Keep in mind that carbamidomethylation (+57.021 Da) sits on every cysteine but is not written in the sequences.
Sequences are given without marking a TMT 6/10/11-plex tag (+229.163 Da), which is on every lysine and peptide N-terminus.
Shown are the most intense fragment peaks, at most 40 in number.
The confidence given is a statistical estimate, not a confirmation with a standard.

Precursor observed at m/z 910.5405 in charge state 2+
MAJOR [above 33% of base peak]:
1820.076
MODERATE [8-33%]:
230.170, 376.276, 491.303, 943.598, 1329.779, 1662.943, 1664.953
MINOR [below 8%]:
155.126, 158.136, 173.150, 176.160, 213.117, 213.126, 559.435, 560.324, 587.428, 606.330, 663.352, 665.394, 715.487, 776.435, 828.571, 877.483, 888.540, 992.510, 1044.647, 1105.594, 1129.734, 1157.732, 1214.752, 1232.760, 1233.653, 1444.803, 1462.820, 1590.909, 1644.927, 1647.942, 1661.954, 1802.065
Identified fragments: y(1) 376.276, y(2) 491.303, y(3) 606.330, y(4) 663.352, y(5) 776.435, y(6) 877.483, y(7) 992.510, y(8) 1105.594, y(9) 1233.653, b(1) 587.428, b(2) 715.487, b(3) 828.571, b(4) 943.598, b(5) 1044.647, b(6) 1157.732, b(7) 1214.752, b(8) 1329.779, b(8)^2 665.394, b(9) 1444.803, a(1) 559.435, a(6) 1129.734, parent 1820.076, cleaved tag 230.170
Top candidate: KQLDTLGN[Deamidated]DK, probability 99%
Formula: C71[13C]12H141N16[15N]3O25
Calculated mass: 1819.0660 Da
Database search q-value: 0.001
Protein match: Keratin, type II cytoskeletal 4 (KRT4, P19013)
Precursor neutral mass: 1819.066 Da
Residues the ladder does not order: none

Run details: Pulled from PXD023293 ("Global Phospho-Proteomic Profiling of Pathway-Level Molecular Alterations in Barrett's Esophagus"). The sample analysed here came from Homo sapiens. Sample conditions: material: esophageal biopsy; multiplexed: Barrett's esophagus, paired adjacent normal and non-Barrett's control biopsies. Enzymatic digestion was performed using trypsin. MS used: Q Exactive HF-X. Multiply charged fragments may be listed at their singly charged m/z, since the data were charge-deconvoluted.